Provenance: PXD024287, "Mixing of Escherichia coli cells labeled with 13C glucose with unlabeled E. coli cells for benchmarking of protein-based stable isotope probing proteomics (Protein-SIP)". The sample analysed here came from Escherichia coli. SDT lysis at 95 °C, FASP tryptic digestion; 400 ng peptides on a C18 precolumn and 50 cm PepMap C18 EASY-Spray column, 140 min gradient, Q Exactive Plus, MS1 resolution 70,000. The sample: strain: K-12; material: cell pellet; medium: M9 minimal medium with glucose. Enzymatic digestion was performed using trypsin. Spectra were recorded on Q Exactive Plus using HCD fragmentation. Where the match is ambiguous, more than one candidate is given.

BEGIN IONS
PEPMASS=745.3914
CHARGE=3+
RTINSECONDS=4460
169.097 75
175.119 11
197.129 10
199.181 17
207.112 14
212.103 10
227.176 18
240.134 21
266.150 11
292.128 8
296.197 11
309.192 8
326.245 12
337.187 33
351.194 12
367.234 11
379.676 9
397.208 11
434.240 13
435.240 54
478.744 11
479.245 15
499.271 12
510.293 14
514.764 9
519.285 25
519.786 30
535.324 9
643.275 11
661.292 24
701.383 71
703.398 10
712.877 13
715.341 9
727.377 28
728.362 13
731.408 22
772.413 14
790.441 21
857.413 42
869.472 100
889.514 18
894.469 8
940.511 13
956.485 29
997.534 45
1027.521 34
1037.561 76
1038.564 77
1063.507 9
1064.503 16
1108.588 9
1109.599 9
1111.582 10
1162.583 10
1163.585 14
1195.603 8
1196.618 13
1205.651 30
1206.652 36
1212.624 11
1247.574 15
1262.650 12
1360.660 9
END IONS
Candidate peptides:
* AYKAPSLYQTNPNYILYSK (prob. 0.90)
Mods: none
Chemical formula: C105H156N24O30
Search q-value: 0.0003
Marked peaks: 397.208 = y3 +YSK | 510.293 = y4 +L | 997.534 = y8 | 499.271 = y8²⁺ | 1111.582 = y9 +N | 1212.624 = y10 +T | 434.240 = b4 | 266.150 = b5²⁺ +P | 731.408 = b7 +SL | 894.469 = b8 +Y | 1195.603 = y10-NH3 | 207.112 = a2
Apparently also in the isolation window: FGQGEAAPVVAPAPAPAPEVQTK/3 at m/z 744.73, with 661.292 = b7 | 701.383 = y6 | 857.413 = b9 | 869.472 = y8 | 940.511 = y9 | 956.485 = b10 | 1027.521 = b11 | 1037.561 = y10 | 1205.651 = y12